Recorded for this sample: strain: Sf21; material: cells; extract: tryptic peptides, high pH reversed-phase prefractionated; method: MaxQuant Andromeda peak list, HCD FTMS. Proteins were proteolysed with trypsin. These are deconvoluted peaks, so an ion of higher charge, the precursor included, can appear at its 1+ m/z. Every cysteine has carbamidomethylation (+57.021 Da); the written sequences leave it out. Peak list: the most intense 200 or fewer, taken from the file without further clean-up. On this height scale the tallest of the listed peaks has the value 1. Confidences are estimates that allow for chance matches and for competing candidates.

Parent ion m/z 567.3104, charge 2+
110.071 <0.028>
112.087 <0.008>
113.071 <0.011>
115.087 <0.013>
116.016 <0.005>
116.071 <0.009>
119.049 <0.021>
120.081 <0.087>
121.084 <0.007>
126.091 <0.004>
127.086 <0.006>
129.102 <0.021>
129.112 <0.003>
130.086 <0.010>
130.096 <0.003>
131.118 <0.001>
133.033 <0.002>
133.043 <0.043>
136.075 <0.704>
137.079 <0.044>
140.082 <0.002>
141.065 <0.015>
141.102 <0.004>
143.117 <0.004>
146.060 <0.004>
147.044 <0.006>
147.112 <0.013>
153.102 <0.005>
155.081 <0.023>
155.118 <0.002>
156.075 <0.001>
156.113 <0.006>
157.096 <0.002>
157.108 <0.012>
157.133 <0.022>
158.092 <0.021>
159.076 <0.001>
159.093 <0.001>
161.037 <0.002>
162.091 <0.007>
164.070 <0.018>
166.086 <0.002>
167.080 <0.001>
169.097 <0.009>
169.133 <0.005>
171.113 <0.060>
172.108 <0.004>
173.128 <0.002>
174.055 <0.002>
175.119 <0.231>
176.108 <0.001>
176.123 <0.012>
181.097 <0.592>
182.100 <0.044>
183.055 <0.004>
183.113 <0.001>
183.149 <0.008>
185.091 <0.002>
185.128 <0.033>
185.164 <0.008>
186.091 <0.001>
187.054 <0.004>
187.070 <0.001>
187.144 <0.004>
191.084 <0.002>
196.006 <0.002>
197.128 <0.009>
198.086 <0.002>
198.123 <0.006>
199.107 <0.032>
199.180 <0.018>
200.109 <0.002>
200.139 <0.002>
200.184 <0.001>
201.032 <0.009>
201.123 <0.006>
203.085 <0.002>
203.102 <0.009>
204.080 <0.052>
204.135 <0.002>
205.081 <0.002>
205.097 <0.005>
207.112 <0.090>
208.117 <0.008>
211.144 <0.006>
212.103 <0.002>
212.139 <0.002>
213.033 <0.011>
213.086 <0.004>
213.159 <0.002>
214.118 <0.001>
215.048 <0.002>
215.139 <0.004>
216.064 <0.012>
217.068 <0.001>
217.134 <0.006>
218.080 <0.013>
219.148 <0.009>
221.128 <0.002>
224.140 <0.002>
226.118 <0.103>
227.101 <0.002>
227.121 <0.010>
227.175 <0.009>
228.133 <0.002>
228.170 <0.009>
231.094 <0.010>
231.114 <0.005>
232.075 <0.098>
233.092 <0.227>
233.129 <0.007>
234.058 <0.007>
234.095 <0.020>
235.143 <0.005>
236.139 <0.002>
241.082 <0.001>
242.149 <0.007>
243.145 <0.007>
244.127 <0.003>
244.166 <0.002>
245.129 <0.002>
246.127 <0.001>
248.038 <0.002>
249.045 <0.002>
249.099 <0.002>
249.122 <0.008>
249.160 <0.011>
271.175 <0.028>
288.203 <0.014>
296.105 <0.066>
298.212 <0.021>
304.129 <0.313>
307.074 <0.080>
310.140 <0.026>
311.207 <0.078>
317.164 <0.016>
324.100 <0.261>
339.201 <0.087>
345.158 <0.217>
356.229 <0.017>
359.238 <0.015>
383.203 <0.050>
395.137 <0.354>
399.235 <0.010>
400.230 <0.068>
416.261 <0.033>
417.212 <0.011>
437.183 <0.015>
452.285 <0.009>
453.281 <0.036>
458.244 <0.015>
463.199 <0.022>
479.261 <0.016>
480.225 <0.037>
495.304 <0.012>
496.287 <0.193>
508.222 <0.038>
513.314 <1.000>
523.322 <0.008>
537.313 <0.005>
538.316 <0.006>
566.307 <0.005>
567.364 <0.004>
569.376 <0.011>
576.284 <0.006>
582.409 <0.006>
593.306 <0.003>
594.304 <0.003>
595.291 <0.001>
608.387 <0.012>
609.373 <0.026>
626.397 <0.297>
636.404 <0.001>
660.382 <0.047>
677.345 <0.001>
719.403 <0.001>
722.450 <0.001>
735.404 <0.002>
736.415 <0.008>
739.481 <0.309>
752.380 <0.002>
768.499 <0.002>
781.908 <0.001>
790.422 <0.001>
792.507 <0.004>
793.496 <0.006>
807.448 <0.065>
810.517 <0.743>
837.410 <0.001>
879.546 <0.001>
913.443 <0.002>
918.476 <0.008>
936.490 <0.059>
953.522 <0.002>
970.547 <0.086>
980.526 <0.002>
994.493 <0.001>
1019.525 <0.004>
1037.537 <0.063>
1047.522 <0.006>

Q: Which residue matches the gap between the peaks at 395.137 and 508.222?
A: Spacing 113.085 -> leucine or isoleucine (L/I), residue mass 113.084.

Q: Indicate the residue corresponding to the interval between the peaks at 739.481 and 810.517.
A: That is a gap of 71.036, so it matches alanine (A) (residue mass 71.037).

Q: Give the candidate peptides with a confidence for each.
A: YCALIPGAIR
Confidence: very high
Alternative assignments: none found

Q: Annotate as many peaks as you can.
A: 112.087 (immonium R-NH3), 127.086 (int PG-CO), 129.112 (immonium R), 133.043 (immonium C(cam)), 136.075 (immonium Y), 137.079 (immonium Y iso1), 155.081 (int PG), 157.108 (y1-H2O), 157.133 (int AL-CO), 158.092 (y1-NH3), 175.119 (y1), 176.123 (y1 iso1), 183.149 (int IP-CO), 185.128 (int AL), 199.180 (int LI-CO), 200.184 (int LI-CO iso1), 204.080 (int CA-CO), 205.081 (int CA-CO iso1), 211.144 (int IP), 226.118 (int PGA), 227.121 (int PGA iso1), 227.175 (int LI), 232.075 (int CA), 242.149 (int GAI), 271.175 (y2-NH3), 288.203 (y2), 296.105 (a2), 298.212 (int ALI), 324.100 (b2), 339.201 (int IPGA), 345.158 (int CAL), 359.238 (y3), 395.137 (b3), 399.235 (y4-NH3), 416.261 (y4), 458.244 (int CALI), 480.225 (a4), 496.287 (y5-NH3), 508.222 (b4), 513.314 (y5), 609.373 (y6-NH3), 626.397 (y6), 722.450 (y7-NH3), 739.481 (y7), 793.496 (y8-NH3), 810.517 (y8), 953.522 (y9-NH3), 970.547 (y9)

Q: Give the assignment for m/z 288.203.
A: Identity of m/z 288.203: y2 - the last 2 residues (IR), charge 1+.

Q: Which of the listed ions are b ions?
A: b2, b3 and b4.

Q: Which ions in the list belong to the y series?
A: y1, y2, y3, y4, y5, y6, y7, y8 and y9.